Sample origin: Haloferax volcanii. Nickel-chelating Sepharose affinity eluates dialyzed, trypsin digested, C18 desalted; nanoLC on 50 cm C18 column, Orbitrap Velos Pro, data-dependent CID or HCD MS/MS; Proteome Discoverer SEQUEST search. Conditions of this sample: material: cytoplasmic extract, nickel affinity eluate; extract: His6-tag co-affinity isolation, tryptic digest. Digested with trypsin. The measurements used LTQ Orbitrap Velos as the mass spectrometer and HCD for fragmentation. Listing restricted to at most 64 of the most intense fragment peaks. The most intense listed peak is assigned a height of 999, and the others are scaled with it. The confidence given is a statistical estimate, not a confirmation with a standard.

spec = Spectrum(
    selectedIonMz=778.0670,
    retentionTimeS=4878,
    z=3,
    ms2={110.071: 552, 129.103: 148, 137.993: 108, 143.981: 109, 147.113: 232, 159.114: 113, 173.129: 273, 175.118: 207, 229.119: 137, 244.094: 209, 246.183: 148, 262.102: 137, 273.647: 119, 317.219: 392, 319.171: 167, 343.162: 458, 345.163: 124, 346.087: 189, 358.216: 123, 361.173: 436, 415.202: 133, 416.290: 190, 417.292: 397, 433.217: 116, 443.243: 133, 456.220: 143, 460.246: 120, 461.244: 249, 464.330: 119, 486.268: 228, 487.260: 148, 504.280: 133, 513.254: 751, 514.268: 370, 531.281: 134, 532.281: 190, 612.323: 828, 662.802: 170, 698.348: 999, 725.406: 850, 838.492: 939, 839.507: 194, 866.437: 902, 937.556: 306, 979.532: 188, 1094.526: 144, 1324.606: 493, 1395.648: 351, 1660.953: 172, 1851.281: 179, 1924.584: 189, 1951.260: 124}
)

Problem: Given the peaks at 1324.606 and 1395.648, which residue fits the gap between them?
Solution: For a gap of 71.042, the match is alanine (A), with residue mass 71.037.

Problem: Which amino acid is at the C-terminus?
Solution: Arginine, written R.

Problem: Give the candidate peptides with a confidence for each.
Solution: SLERPDPALDDDAVLLVGHGSR
Certainty: secure
Also possible: none in contention

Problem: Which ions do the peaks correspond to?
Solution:
110.071 immonium H
173.129 a2
175.118 y1
229.119 internal-LD
319.171 y3
346.087 internal-DDD
486.268 b4
513.254 y5
612.323 y6
662.802 b12^2+
698.348 b6
725.406 y7
838.492 y8
866.437 b8
937.556 y9
979.532 b9
1324.606 b12
1395.648 b13

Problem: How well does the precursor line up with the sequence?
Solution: Against the calculated m/z of 778.0679, the error is -1.2 ppm.

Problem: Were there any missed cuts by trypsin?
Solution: None present.